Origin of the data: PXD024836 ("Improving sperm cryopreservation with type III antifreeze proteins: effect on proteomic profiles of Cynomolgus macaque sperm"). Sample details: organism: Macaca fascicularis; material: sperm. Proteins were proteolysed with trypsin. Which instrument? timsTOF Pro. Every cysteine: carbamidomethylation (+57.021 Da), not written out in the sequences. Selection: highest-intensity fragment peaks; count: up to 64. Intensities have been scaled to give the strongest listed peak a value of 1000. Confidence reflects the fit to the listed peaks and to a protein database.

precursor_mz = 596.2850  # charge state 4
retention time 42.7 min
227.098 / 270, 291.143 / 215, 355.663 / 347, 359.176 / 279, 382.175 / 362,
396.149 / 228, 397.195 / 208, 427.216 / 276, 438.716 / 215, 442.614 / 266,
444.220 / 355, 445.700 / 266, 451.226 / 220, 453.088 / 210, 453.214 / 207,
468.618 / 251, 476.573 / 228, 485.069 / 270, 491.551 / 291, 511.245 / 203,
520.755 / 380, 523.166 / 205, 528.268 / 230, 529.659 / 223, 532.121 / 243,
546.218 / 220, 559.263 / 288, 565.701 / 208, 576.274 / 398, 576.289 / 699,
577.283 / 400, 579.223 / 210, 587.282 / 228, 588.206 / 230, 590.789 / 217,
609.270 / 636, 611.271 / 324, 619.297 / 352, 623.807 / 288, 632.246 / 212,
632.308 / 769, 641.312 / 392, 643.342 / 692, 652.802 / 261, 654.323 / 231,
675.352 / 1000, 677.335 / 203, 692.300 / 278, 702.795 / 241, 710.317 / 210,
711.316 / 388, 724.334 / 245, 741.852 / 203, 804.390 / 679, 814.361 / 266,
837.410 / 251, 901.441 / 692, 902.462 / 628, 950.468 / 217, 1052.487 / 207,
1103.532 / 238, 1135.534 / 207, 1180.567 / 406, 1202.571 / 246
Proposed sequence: PPNYHTPPYLTAEPEVTYHR
Confidence in the match: fairly confident, 90%
Other candidates: none in contention
Mass error: -13.9 ppm | Bond coverage: 8 of 19 | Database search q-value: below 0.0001 | Observed mass: 2381.111 Da
Explained peaks:
227.098 / 270 [unknown], 291.143 / 215 [b3-H2O], 355.663 / 347 [b6++], 359.176 / 279 [unknown], 382.175 / 362 [unknown],
396.149 / 228 [unknown], 397.195 / 208 [unknown], 427.216 / 276 [internal PEVT], 438.716 / 215 [unknown], 442.614 / 266 [unknown],
444.220 / 355 [unknown], 445.700 / 266 [unknown], 451.226 / 220 [y7++], 453.088 / 210 [unknown], 453.214 / 207 [unknown],
468.618 / 251 [unknown], 476.573 / 228 [unknown], 485.069 / 270 [unknown], 491.551 / 291 [unknown], 511.245 / 203 [unknown],
520.755 / 380 [unknown], 523.166 / 205 [unknown], 528.268 / 230 [unknown], 529.659 / 223 [unknown], 532.121 / 243 [unknown],
546.218 / 220 [unknown], 559.263 / 288 [y4-NH3], 565.701 / 208 [unknown], 576.274 / 398 [unknown], 576.289 / 699 [y4],
577.283 / 400 [unknown], 579.223 / 210 [unknown], 587.282 / 228 [unknown], 588.206 / 230 [unknown], 590.789 / 217 [b10++],
609.270 / 636 [b5], 611.271 / 324 [unknown], 619.297 / 352 [unknown], 623.807 / 288 [unknown], 632.246 / 212 [unknown],
632.308 / 769 [b11-H2O++], 641.312 / 392 [b11++], 643.342 / 692 [internal PPYLTA], 652.802 / 261 [unknown], 654.323 / 231 [unknown],
675.352 / 1000 [y5], 677.335 / 203 [unknown], 692.300 / 278 [b6-H2O], 702.795 / 241 [unknown], 710.317 / 210 [b6],
711.316 / 388 [unknown], 724.334 / 245 [unknown], 741.852 / 203 [unknown], 804.390 / 679 [y6], 814.361 / 266 [unknown],
837.410 / 251 [unknown], 901.441 / 692 [y7], 902.462 / 628 [unknown], 950.468 / 217 [unknown], 1052.487 / 207 [unknown],
1103.532 / 238 [unknown], 1135.534 / 207 [unknown], 1180.567 / 406 [b10], 1202.571 / 246 [y10]